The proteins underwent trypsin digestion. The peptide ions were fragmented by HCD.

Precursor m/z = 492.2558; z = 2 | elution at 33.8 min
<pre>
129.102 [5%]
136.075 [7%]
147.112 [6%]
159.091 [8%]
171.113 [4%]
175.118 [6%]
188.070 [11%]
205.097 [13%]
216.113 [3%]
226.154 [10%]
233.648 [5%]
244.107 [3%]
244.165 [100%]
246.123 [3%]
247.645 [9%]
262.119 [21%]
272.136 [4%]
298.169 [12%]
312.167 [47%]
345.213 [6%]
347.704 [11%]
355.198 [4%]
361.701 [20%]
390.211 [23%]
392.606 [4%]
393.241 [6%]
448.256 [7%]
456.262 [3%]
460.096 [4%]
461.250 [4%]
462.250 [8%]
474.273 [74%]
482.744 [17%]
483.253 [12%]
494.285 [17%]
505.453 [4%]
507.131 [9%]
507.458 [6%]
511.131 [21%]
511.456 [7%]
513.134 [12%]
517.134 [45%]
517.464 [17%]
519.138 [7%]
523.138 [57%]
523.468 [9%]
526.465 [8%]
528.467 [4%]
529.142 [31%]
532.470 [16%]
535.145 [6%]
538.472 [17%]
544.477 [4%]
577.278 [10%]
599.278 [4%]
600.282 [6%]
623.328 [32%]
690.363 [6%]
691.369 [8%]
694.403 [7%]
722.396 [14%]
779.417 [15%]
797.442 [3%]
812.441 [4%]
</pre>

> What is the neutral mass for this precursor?
982.497 Da, obtained as 2 × (m/z − 1.00728).

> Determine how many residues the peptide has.
8 residues long.

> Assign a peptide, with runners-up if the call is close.
RLSHEVGW
Confidence: strong

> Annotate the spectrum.
159.091	W immonium
205.097	y(1)
244.107	y(2)-H2O
247.645	b(4)(2+)
262.119	y(2)
312.167	b(5)(2+)
361.701	b(6)(2+)
390.211	b(7)(2+)
483.253	p-H2O(2+)
494.285	b(4)
623.328	b(5)
694.403	a(6)
722.396	b(6)
779.417	b(7)

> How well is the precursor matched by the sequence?
The m/z should be 492.2565 in theory, so the error is -1.4 ppm.

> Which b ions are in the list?
b4, b5, b6 and b7.